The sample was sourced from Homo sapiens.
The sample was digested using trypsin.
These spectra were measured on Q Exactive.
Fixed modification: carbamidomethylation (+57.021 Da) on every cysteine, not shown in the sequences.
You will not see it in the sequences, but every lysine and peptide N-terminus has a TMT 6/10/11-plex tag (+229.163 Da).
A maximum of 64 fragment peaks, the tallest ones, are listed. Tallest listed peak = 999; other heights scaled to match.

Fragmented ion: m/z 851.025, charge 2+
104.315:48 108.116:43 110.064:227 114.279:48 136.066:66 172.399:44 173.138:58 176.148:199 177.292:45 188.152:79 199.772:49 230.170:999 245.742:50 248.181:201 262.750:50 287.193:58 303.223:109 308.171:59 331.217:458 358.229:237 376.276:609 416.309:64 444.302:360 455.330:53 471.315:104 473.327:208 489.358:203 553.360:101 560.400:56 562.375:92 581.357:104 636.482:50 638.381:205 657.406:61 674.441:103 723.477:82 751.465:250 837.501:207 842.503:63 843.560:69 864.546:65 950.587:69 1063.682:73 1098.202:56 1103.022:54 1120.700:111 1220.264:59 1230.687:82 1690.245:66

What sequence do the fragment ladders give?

Neutral precursor mass: 1700.035 Da, from m/z 851.025 at charge 2+.

y ladder, read from the C-terminal end, beginning with water plus a proton (19.018):
y1 376.276: +357.258 = K(+229.16)
y2 489.358: +113.082 = L/I
y3 560.400: +71.042 = A
y4 674.441: +114.041 = N
y5 837.501: +163.060 = Y
y6 950.587: +113.086 = L/I
y7 1063.682: +113.095 = L/I
y8 1120.700: +57.018 = G
The whole peptide (MH+) lies 580.34 above the last y ion, matching a stretch of undetermined residues

b series, read from the N-terminus, starting from a proton (1.007):
b1 331.217: +330.210 = T with the terminal +229.16
b2 444.302: +113.085 = L/I
b3 581.357: +137.055 = H
b4 638.381: +57.024 = G
b5 751.465: +113.084 = L/I
b6 864.546: +113.081 = L/I

The match is TIHGLIYNALK (calculated mass 1700.039 Da). Note that the steps do not separate L from I.

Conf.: 99%
Identified fragments:
- cleaved tag, 230.170
- a1+, 303.223
- internal-IHG, 308.171
- b1+, 331.217
- y1+, 376.276
- a2+, 416.309
- b2+, 444.302
- y2+, 489.358
- a3+, 553.360
- y3+, 560.400
- b3+, 581.357
- b4+, 638.381
- y4-NH3+, 657.406
- y4+, 674.441
- b5+, 751.465
- y5+, 837.501
- prec-NH3++, 842.503
- b6+, 864.546
- y6+, 950.587
- y7+, 1063.682
- y8+, 1120.700